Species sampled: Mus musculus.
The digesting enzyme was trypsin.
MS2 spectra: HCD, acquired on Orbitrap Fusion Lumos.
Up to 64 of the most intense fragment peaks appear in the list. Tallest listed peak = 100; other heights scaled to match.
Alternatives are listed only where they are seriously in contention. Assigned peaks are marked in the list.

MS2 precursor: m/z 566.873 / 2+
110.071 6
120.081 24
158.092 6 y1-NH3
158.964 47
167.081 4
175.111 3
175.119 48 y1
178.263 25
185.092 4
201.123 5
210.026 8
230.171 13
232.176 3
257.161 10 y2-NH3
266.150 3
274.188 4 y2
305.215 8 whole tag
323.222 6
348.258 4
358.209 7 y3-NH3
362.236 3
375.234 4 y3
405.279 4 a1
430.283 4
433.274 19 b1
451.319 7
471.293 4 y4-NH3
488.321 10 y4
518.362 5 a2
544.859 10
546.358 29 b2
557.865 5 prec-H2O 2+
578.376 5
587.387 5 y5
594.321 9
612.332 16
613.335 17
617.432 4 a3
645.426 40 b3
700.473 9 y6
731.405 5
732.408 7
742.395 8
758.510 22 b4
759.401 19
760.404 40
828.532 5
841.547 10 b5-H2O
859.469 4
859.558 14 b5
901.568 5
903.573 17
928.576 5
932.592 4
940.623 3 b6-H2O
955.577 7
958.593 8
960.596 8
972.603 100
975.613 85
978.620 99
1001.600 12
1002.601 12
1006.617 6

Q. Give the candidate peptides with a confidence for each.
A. [+304.2071]-QLVLTVR (secure)

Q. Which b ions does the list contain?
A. b1, b2, b3, b4 and b5.

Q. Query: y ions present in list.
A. y1, y2, y3, y4, y5 and y6.